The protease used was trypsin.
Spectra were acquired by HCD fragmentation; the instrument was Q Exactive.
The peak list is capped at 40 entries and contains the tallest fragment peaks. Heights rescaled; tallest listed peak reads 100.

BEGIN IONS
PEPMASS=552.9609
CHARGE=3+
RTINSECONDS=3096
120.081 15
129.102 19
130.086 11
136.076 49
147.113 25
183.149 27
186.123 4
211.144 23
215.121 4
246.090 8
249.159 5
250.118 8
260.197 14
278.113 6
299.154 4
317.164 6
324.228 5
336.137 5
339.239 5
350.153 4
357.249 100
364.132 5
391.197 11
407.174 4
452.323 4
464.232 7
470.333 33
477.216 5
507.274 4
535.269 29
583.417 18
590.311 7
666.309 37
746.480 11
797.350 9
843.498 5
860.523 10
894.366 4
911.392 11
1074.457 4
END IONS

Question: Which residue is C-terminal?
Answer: Lysine (K).

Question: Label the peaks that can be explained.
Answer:
m/z 147.113: y1 +K
m/z 260.197: y2 +L
m/z 357.249: y3 +P
m/z 470.333: y4 +L
m/z 583.417: y5 +L
m/z 746.480: y6 +Y
m/z 860.523: y7 +N
m/z 186.123: b2 +KG
m/z 317.164: b3 +M
m/z 464.232: b4 +F
m/z 535.269: b5 +A
m/z 666.309: b6 +M
m/z 797.350: b7 +M
m/z 911.392: b8 +N
m/z 1074.457: b9 +Y
m/z 129.102: y1-H2O
m/z 130.086: y1-NH3
m/z 339.239: y3-H2O
m/z 452.323: y4-H2O
m/z 843.498: y7-NH3
m/z 299.154: b3-H2O
m/z 894.366: b8-NH3
m/z 507.274: a5
m/z 183.149: int LP-CO
m/z 211.144: int LP
m/z 246.090: int MN
m/z 250.118: int NY-CO
m/z 278.113: int NY
m/z 324.228: int LLP
m/z 336.137: int GMF
m/z 350.153: int MFA
m/z 391.197: int NYL
m/z 407.174: int GMFA
m/z 120.081: imm(F)
m/z 136.076: imm(Y)

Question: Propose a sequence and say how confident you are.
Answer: KGMFAMMNYLLPLK
Assignment confidence: 0.99

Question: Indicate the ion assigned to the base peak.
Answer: It is y3 at m/z 357.249: the last 3 residues (PLK), charge 1+.

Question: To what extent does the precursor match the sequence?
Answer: A theoretical m/z of 552.9607 puts the error at +0.4 ppm.

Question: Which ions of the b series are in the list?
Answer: b2, b3, b4, b5, b6, b7, b8 and b9.

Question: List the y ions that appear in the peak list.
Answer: y1, y2, y3, y4, y5, y6 and y7.